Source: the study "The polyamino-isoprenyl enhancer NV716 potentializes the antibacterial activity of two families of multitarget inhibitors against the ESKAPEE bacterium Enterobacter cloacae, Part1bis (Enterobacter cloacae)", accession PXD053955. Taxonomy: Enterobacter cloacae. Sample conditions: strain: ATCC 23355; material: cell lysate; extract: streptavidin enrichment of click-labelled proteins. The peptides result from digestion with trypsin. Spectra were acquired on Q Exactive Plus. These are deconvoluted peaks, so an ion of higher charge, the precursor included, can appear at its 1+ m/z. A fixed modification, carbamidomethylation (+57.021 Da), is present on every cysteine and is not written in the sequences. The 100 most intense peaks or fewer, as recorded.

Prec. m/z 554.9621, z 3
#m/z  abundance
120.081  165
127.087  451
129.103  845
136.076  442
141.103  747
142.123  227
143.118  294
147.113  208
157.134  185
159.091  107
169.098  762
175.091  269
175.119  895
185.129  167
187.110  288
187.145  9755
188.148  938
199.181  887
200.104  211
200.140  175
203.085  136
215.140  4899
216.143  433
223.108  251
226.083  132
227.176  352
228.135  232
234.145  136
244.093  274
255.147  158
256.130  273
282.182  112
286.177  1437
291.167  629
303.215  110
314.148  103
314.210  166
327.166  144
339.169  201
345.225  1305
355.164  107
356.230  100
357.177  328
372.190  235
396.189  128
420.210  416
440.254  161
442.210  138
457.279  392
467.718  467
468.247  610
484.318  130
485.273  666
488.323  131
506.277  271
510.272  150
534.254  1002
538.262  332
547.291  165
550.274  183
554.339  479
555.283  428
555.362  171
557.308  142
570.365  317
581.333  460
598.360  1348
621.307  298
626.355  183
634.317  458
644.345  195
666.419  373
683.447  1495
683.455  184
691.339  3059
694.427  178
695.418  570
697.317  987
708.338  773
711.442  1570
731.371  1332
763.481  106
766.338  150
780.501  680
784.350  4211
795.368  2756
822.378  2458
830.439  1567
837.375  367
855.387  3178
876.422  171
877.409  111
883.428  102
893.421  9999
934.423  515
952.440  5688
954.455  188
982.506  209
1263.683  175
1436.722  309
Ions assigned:
y9	952.440
y7	784.350
y8	855.387
b6	711.442
a6	683.447
b5	598.360
y5	534.254
y6	697.317
a2	199.181
y1-18	129.103
internal-LKEN	485.273
y3	291.167
y9-18	934.423
y9-18^2	467.718
b5-17	581.333
imm(Y)	136.076
y4	420.210
y8-18	837.375
b2	227.176
internal-ENL	357.177
a5	570.365
internal-PAS	256.130
internal-KEN	372.190
y1	147.113
internal-ENL-18	339.169
y7-18	766.338
y2	234.145
b4	484.318
internal-LPA	282.182
Matches:
1. LLKENLPASYNEGSK, 99%
Formula: C73H119N19O25; Theoretical neutral mass: 1661.8625 Da; Precursor mass error: +1.2 ppm; Observed mass: 1661.864 Da; Order not shown by the fragments: K3-E4